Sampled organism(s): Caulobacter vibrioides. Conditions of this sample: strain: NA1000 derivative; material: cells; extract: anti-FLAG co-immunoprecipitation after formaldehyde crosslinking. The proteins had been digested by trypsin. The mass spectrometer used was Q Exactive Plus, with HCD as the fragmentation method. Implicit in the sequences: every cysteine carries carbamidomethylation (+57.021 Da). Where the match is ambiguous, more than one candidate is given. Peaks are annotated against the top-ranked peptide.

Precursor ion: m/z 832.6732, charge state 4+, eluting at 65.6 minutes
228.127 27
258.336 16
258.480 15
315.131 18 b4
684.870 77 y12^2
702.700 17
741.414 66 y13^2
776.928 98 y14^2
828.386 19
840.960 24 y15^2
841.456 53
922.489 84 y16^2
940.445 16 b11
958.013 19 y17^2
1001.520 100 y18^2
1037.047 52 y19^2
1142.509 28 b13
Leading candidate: GGAEPVTAEGAMALASAYQAIGQNPQATDLIRR
Certainty: very likely
Modified residues: none
Monoisotopic mass: 3326.6677 Da
Mass error: -1.2 ppm
Cleavages seen: 11 of 32
Protein: Soluble lytic murein transglycosylase SdpA (sdpA, A0A0H3C7P1)
Residues: 146-178
Taxon: Caulobacter vibrioides
Peptide ends: one end was not made by the enzyme